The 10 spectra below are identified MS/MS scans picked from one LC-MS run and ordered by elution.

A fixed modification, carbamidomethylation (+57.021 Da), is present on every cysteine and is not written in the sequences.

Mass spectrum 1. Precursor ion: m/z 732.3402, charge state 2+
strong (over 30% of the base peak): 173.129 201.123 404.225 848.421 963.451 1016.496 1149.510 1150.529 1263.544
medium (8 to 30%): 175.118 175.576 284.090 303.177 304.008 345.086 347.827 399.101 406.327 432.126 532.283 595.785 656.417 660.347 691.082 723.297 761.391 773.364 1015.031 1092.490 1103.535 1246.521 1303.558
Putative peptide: SLNGEDSTQQTQR
Confidence: very strong, 99%
Error: +0.7 ppm
Cleavages seen: 11 of 12
Order taken from the database: S1-L2
Labelled peaks:
m/z 173.129: a2
m/z 175.118: y1
m/z 201.123: b2
m/z 303.177: y2
m/z 404.225: y3
m/z 532.283: y4
m/z 660.347: y5
m/z 761.391: y6
m/z 848.421: y7
m/z 963.451: y8
m/z 1092.490: y9
m/z 1149.510: y10
m/z 1246.521: y11-NH3
m/z 1263.544: y11

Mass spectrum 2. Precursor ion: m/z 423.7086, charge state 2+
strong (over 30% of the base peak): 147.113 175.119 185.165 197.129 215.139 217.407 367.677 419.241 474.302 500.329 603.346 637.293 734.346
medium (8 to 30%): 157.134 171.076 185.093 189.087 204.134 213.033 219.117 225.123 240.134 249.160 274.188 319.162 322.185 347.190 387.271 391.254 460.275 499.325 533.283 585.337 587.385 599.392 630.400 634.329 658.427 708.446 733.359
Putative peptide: DPTNPFR
Confidence: strong, 90%
Error: -0.6 ppm
Cleavages seen: 5 of 6
Order taken from the database: D1-P2
Labelled peaks:
m/z 175.119: y1
m/z 185.093: a2
m/z 322.185: y2
m/z 419.241: y3
m/z 533.283: y4
m/z 634.329: y5

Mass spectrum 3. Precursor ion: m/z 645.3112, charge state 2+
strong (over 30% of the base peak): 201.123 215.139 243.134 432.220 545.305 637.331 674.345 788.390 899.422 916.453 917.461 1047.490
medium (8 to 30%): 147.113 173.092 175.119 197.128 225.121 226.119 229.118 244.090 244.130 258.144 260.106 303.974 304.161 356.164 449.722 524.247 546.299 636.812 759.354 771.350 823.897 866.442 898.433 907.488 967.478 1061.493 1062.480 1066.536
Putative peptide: ELMQNEIQER
Confidence: very strong, 99%
Error: -0.2 ppm
Cleavages seen: 8 of 9
Order taken from the database: E1-L2
Labelled peaks:
m/z 175.119: y1
m/z 215.139: a2
m/z 225.121: b2-H2O
m/z 243.134: b2
m/z 244.090: NE internal
m/z 260.106: MQ internal
m/z 304.161: y2
m/z 356.164: b3-H2O
m/z 432.220: y3
m/z 449.722: y7-H2O(2+)
m/z 524.247: y8(2+)
m/z 545.305: y4
m/z 674.345: y5
m/z 788.390: y6
m/z 898.433: y7-H2O
m/z 899.422: y7-NH3
m/z 916.453: y7
m/z 1047.490: y8

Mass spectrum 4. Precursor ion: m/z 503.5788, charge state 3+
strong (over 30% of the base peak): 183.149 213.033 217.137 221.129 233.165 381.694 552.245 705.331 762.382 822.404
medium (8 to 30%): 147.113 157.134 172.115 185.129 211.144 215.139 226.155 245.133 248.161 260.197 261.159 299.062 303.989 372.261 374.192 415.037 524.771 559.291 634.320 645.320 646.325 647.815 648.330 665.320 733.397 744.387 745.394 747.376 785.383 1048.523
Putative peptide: VDEERENFLETK
Confidence: strong, 90%
Error: -0.6 ppm
Cleavages seen: 4 of 11
Order taken from the database: E3-E10
Labelled peaks:
m/z 147.113: y1
m/z 248.161: y2
m/z 647.815: y10(2+)
m/z 705.331: y11(2+)
m/z 733.397: y6-H2O

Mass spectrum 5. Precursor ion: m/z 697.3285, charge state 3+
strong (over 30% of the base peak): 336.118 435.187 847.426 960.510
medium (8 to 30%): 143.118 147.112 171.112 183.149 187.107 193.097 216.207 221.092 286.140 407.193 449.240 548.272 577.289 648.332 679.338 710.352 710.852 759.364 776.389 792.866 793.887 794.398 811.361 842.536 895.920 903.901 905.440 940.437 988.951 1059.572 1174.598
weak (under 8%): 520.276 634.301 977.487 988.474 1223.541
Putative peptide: LGLGGATEPHDSHSDDSPLGK
Confidence: strong, 90%
Error: -3.6 ppm
Cleavages seen: 5 of 20
Order taken from the database: G4-A6, T7-G20
Labelled peaks:
m/z 143.118: a2
m/z 147.112: y1
m/z 171.112: b2
m/z 187.107: y2-NH3
m/z 811.361: y15(2+)
m/z 903.901: y18(2+)
m/z 988.951: y20(2+)
Probable second peptide in the scan: GYDVIAQAQSGTGK, charge 2, m/z 697.85; its peaks: b2 221.092, b3 336.118, b4 435.187, b5 548.272, y7 648.332, y8 776.389, y9 847.426, y10 960.510

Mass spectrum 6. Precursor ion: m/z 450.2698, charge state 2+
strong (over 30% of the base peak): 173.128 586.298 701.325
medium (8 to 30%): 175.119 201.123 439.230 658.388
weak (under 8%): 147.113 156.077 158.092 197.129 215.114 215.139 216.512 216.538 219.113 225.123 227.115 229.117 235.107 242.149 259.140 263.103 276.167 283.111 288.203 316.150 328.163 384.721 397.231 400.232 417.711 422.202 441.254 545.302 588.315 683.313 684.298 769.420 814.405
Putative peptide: IQIEQIR
Confidence: strong, 85%
Close rivals: none of these - very weak, 15%
Error: +1.6 ppm
Cleavages seen: 4 of 6
Order taken from the database: I1-Q2, E4-Q5
Labelled peaks:
m/z 158.092: y1-NH3
m/z 175.119: y1
m/z 225.123: b2-NH3
m/z 242.149: b2
m/z 288.203: y2
m/z 384.721: y6-H2O(2+)
m/z 545.302: y4
m/z 658.388: y5
m/z 769.420: y6-NH3
Probable second peptide in the scan: SLDFYTR, charge 2, m/z 451.22; its peaks: b2 201.123, y2 276.167, b3 316.150, y3 439.230, y4 586.298, y5 701.325, y6 814.405

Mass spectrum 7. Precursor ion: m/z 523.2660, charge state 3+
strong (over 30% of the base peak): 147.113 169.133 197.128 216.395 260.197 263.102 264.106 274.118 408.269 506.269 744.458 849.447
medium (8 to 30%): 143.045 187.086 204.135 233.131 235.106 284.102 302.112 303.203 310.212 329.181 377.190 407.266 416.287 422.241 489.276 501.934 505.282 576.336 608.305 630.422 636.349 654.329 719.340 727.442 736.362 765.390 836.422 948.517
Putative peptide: M(ox)LSAEALAEEFGRK
Confidence: strong, 90%
Error: +3.2 ppm
Cleavages seen: 5 of 13
Order taken from the database: M1-L2, S3-L7, E10-R13
Labelled peaks:
m/z 147.113: y1
m/z 197.128: b2-CH4SO
m/z 233.131: a2
m/z 501.934: prec-CH4SO(3+)
m/z 636.349: y5
m/z 654.329: y12(2+)
m/z 765.390: y6
m/z 836.422: y7
Probable second peptide in the scan: DWNTLIVGK, charge 2, m/z 523.29; its peaks: y2 204.135, b2 302.112, y3 303.203, y4 416.287, y6 630.422, y7 744.458

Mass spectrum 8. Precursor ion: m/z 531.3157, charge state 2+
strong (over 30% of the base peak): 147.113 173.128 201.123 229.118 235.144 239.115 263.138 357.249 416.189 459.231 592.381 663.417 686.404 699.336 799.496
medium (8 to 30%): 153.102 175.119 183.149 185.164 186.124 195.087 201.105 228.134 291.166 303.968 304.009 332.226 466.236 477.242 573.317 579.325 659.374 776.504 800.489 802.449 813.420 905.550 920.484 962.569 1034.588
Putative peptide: VYLDLTPIK
Confidence: very strong, 99%
Error: -0.0 ppm
Cleavages seen: 6 of 8
Order taken from the database: D4-T6
Labelled peaks:
m/z 147.113: y1
m/z 235.144: a2
m/z 263.138: b2
m/z 357.249: y3
m/z 686.404: y6
m/z 799.496: y7
m/z 802.449: b7
m/z 962.569: y8

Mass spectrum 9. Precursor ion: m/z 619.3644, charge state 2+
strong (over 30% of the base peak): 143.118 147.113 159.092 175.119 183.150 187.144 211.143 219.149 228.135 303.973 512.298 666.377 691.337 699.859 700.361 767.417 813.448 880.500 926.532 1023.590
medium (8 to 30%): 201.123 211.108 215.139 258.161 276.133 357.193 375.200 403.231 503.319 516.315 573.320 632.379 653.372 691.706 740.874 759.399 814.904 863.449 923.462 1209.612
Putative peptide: TLPLFYGSIVK
Confidence: very strong, 99%
Error: +2.0 ppm
Cleavages seen: 6 of 10
Order taken from the database: T1-L2, G7-V10
Labelled peaks:
m/z 147.113: y1
m/z 187.144: a2
m/z 215.139: b2
m/z 503.319: y5
m/z 512.298: y9(2+)
m/z 666.377: y6
m/z 813.448: y7
m/z 926.532: y8
m/z 1023.590: y9
Probable second peptide in the scan: VQFVGDDDVLNHILDR, charge 3, m/z 618.98; its peaks: y1 175.119, b2 228.135, b3 375.200, y3 403.231, y4 516.315, y5 653.372, y6 767.417, y7 880.500

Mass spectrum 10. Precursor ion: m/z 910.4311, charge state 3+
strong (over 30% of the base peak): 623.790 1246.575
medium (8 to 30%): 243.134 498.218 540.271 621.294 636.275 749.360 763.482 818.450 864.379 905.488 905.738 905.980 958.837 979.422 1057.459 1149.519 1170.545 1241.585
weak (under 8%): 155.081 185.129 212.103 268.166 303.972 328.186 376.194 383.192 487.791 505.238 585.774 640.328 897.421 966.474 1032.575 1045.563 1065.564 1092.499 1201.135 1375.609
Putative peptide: VLDPNTQECLALEPGLDDIMENSR
Confidence: very strong, 99%
Error: +1.1 ppm
Cleavages seen: 16 of 23
Order taken from the database: V1-D3, P4-T6, Q7-E8, N22-R24
Labelled peaks:
m/z 155.081: PG internal
m/z 185.129: LA internal
m/z 212.103: PN internal
m/z 243.134: LE internal
m/z 268.166: PGL internal
m/z 328.186: b3
m/z 376.194: y3
m/z 383.192: PGLD internal
m/z 498.218: PGLDD internal
m/z 505.238: y4
m/z 623.790: y11(2+)
m/z 636.275: y5
m/z 640.328: b6
m/z 749.360: y6
m/z 864.379: y7
m/z 897.421: b8
m/z 979.422: y8
m/z 1057.459: b9
m/z 1092.499: y9
m/z 1149.519: y10
m/z 1170.545: b10
m/z 1241.585: b11
m/z 1246.575: y11
m/z 1375.609: y12

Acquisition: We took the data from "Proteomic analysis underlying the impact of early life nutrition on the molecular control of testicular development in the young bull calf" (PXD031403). Species of origin: Bos taurus. Recorded for this sample: material: testes parenchyma. The digesting enzyme was trypsin. Fragment spectra were generated by HCD and measured on Q Exactive.